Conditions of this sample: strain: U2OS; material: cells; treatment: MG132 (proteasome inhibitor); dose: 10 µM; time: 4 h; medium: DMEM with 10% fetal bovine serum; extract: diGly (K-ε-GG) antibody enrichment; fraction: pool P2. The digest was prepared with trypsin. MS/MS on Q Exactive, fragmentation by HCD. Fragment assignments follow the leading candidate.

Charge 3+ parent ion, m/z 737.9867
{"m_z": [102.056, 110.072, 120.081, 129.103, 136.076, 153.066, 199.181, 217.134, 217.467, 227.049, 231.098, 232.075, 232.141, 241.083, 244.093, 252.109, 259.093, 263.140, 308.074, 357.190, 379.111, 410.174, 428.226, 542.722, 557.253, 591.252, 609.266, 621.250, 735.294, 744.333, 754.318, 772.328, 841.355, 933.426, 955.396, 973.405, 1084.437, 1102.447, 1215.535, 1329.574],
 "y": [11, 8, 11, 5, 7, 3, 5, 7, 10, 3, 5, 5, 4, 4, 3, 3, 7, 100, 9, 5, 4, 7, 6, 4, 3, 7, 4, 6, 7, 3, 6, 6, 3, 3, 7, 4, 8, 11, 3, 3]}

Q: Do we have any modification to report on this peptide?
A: Yes, it carries a diglycine remnant of ubiquitin on K12, carbamidomethylation on C14 and oxidation on M15.

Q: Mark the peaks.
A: y2 = 263.140; immonium F = 120.081; a1 = 102.056; b9 = 1102.447; int. C[Carbamidomethyl]M[Oxidation] = 308.074; immonium H = 110.072; b9-18 = 1084.437; b8-18 = 955.396; b2 = 259.093; b5-18 = 591.252; immonium Y = 136.076; y3 = 410.174; b6 = 772.328; b6-18 = 754.318; int. K[GG]AC[Carbamidomethyl]M[Oxidation] = 621.250; int. NK[GG]A = 428.226; int. NK[GG] = 357.190; int. AC[Carbamidomethyl] = 232.075; a2 = 231.098; b5 = 609.266; int. AC[Carbamidomethyl]M[Oxidation] = 379.111; b8 = 973.405; b2-18 = 241.083; b9-18^2+ = 542.722; int. NH = 252.109; a6 = 744.333; int. NE = 244.093; b11 = 1329.574; b7-18 = 841.355; y7-64 = 933.426; b10 = 1215.535

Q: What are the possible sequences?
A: EEVNHYSNEINK[GG]AC[Carbamidomethyl]M[Oxidation]PF [0.99]

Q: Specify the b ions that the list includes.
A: b2, b5, b6, b8, b9, b10 and b11.

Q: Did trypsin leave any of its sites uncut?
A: None present.